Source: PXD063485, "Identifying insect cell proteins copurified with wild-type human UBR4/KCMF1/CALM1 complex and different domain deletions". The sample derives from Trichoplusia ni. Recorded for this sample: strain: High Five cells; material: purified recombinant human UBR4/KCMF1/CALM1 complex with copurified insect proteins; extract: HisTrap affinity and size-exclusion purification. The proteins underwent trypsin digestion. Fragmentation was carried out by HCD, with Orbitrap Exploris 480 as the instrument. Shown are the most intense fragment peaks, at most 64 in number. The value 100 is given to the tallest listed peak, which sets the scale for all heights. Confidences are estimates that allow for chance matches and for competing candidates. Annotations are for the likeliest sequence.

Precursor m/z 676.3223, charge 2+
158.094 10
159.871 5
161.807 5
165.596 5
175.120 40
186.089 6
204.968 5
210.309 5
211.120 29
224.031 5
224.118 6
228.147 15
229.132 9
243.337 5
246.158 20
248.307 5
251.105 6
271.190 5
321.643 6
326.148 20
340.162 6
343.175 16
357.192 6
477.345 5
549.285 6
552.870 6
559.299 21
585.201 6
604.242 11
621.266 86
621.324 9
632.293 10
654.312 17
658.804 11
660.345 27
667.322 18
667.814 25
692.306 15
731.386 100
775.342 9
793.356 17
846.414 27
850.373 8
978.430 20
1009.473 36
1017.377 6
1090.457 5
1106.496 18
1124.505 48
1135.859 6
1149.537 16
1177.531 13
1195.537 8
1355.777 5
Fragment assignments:
  175.120 y1
  246.158 y2
  559.299 y5
  660.345 y6
  731.386 y7
  846.414 y8
  1009.473 y9
  1124.505 y10
  228.147 b2
  343.175 b3
  621.266 b5
  692.306 b6
  793.356 b7
  850.373 b8
  978.430 b9
  1106.496 b10
  1177.531 b11
  158.094 y1-NH3
  229.132 y2-NH3
  357.192 y3-NH3
  632.293 y11-NH3^2
  211.120 b2-NH3
  326.148 b3-NH3
  604.242 b5-NH3
  775.342 b7-H2O
  1149.537 a11
  667.322 precursor-H2O^2
  667.814 precursor-NH3^2
  186.089 GQ internal
Best hit: ARDYDATGQQAR
Certainty: 99%
Formula: C54H86N20O21
Monoisotopic mass: 1350.6276 Da
Mass error: +1.8 ppm
Backbone bonds with an ion: 10 of 11
Precursor neutral mass: 1350.630 Da
Order not fixed by the main ion series: A1-R2